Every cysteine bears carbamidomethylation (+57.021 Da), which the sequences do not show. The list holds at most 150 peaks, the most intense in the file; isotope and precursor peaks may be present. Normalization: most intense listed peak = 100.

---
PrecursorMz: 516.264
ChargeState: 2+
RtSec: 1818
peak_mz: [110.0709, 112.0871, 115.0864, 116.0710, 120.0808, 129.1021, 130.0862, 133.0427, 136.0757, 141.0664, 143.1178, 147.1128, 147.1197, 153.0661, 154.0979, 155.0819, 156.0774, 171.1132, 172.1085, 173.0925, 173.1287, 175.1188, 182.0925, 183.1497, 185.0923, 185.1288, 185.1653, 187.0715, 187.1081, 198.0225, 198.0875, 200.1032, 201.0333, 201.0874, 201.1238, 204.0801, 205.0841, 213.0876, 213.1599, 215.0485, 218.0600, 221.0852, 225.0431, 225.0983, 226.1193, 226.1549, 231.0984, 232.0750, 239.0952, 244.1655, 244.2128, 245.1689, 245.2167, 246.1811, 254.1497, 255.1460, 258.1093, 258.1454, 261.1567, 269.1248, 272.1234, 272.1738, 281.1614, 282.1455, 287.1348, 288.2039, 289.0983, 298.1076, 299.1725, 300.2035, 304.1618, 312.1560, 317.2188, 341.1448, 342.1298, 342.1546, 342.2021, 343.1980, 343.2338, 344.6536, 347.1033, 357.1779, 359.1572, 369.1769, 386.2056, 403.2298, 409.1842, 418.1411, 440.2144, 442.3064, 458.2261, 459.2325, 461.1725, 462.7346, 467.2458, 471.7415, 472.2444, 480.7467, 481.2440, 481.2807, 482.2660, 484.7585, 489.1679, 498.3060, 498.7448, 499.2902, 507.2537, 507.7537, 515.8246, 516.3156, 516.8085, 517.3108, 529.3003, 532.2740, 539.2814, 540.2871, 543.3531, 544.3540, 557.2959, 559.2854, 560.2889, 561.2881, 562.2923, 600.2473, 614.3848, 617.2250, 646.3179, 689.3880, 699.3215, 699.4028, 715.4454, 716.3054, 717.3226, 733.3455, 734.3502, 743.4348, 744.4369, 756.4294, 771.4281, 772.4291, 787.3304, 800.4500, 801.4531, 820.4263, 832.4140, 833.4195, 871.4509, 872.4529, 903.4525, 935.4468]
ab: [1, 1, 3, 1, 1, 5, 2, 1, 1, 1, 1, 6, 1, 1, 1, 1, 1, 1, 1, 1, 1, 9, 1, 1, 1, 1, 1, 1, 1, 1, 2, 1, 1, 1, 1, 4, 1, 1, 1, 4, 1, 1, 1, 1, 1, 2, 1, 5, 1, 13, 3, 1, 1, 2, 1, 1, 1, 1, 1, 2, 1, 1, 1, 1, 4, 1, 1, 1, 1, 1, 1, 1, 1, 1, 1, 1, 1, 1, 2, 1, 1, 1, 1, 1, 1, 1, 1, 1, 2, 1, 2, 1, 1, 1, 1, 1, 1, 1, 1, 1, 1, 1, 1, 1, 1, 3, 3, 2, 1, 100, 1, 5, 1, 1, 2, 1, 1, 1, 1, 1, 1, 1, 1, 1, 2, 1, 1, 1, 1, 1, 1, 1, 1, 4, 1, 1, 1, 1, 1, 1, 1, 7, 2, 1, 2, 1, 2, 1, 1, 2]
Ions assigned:
y1-H2O: 129.1021
y1-NH3: 130.0862
immonium C(cam): 133.0427
y1: 147.1128
a2: 204.0801
a2 13C: 205.0841
y2-H2O: 226.1549
b2: 232.0750
y2: 244.1655
y2 13C: 245.1689
int. GEA: 258.1093
y5++: 272.1738
b3: 289.0983
y3: 343.2338
int. CGE: 347.1033
int. GEAT: 359.1572
b4: 418.1411
y4: 442.3064
y9-H2O++: 471.7415
y9-H2O++ 13C: 472.2444
y9++: 480.7467
y9++ 13C: 481.2440
b5: 489.1679
p-H2O++: 507.2537
p-H2O++ 13C: 507.7537
y5: 543.3531
y5 13C: 544.3540
y6: 614.3848
y7: 743.4348
y7 13C: 744.4369
y8: 800.4500
y8 13C: 801.4531
Call: ACGEATVVPK
P(correct): 99%
Mods: only the fixed ones
Formula: C43H74N12O15S
Calculated mass: 1030.5117 Da
Share of listed intensity explained: 23%
Cleavages seen: 9 of 9
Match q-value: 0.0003
Protein: Eukaryotic translation initiation factor eIF-5 (EHI_129770, C4M5Q8)
Species: Entamoeba histolytica
Neutral mass: 1030.513 Da
Stretches of unproven order: none

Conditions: Species: Entamoeba histolytica HM-1:IMSS. The study asks which proteins bind the Rho small GTPase EhRacM, a negative regulator of macropinocytosis in Entamoeba histolytica. HA-tagged EhRacM and an empty HA vector (mock) were expressed in trophozoites, crosslinked, and immunoprecipitated with anti-HA. Three independent co-IP pairs were analysed by shotgun proteomics. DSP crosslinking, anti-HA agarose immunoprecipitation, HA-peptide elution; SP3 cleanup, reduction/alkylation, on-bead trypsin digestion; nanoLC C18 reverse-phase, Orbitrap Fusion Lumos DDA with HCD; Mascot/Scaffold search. Digest: trypsin. Acquisition instrument: Orbitrap Fusion Lumos.